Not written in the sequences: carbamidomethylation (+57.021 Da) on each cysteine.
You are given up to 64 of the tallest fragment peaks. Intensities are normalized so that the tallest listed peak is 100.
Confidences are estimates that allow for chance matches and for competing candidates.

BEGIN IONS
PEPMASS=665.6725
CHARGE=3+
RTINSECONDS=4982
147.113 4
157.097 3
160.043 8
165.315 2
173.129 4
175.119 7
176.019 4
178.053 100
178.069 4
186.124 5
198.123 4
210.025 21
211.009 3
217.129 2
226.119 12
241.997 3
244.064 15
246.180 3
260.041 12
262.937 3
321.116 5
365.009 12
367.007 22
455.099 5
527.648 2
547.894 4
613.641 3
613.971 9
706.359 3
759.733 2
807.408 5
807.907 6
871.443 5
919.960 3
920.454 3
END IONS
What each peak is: 147.113 [y_1 +K] | 246.180 [y_2 +V] | 807.408 [y_14++] | 871.443 [y_15++ +Q] | 919.960 [y_16++ +P] | 613.641 [y_16+++] | 157.097 [b_2 +GV] | 706.359 [b_13++] | 807.907 [y_14++ isotope] | 920.454 [y_16++ isotope]
Rank 1: GVPQSDGERLSWVNSHVK [fairly high, 90%]
Modifications: none
Molecular formula: C86H135N27O28
Intensity explained: 12%
Cleavages seen: 6 of 17
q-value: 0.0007
Taxon: Leishmania tarentolae
Order not fixed by the main ion series: G1-V2, S5-V13, N14-H16

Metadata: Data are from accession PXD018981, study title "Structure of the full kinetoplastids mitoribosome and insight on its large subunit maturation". Organisms in this study: Leishmania tarentolae and Trypanosoma cruzi cruzi. Digestion: trypsin. Recorded with HCD fragmentation (instrument: Q Exactive).